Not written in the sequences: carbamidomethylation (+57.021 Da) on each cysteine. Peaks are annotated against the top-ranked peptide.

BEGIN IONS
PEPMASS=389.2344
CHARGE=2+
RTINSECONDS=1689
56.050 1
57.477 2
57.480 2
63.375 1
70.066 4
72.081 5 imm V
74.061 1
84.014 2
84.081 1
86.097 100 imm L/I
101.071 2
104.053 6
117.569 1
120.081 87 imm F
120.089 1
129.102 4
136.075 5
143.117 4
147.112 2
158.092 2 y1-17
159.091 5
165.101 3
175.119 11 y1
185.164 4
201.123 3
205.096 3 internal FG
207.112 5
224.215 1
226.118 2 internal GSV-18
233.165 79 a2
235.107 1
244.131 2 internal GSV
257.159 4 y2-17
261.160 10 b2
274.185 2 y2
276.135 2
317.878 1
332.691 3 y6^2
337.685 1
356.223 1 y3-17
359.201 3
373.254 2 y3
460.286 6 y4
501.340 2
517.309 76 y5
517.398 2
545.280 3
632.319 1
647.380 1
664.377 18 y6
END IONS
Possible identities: {"LFGSVVR": 0.99}
Theoretical neutral mass: 776.4545 Da; Precursor mass error: -0.3 ppm; Explained intensity: 84%; Precursor neutral mass: 776.454 Da; Residues whose order the peaks leave open: none

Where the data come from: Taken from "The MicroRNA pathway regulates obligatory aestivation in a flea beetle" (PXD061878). This one is from Psylliodes chrysocephalus. Enzyme: trypsin. Setup: Q Exactive, HCD.